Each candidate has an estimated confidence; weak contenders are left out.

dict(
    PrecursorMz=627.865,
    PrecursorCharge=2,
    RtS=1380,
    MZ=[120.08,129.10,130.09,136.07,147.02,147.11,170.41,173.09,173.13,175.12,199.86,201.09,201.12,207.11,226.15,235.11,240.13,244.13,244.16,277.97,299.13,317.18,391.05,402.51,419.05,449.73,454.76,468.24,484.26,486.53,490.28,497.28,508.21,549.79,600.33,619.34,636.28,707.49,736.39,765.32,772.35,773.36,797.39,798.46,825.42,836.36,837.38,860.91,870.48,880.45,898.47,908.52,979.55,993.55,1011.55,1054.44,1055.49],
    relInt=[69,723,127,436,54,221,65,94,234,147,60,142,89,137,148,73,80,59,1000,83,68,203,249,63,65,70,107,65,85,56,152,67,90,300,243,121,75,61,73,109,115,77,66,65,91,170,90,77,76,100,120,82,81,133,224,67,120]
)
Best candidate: KFAHALETLPK, 99%
Elemental formula: C59H95N15O15
Theoretical neutral mass: 1253.7132 Da
Backbone bonds with an ion: 6 of 10
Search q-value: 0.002
Protein: T-complex protein 1 subunit theta (cct-8, Q9N358)
Location: 440-450
Protein's organism: Caenorhabditis elegans
Measured neutral mass: 1253.715 Da
Stretches of unproven order: K1-F2, A5-T8
Interpreted peaks: 120.08 imm F, 129.10 y1-H2O, 130.09 y1-NH3, 147.11 y1, 226.15 y2-H2O, 244.16 y2, 454.76 y8++, 484.26 b4, 490.28 y9++, 497.28 b9-H2O++, 619.34 precursor-NH3++, 870.48 a8, 880.45 b8-H2O, 898.47 b8, 908.52 y8, 979.55 y9, 993.55 b9-H2O, 1011.55 b9

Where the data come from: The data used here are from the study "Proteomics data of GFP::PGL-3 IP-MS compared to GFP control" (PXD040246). The sample comes from Caenorhabditis elegans. Conditions of this sample: material: embryos; treatment: heat stress (26 °C); extract: GFP-Trap immunoprecipitation. The digesting enzyme was trypsin. Precursors were fragmented using HCD; instrument: Orbitrap Exploris 480.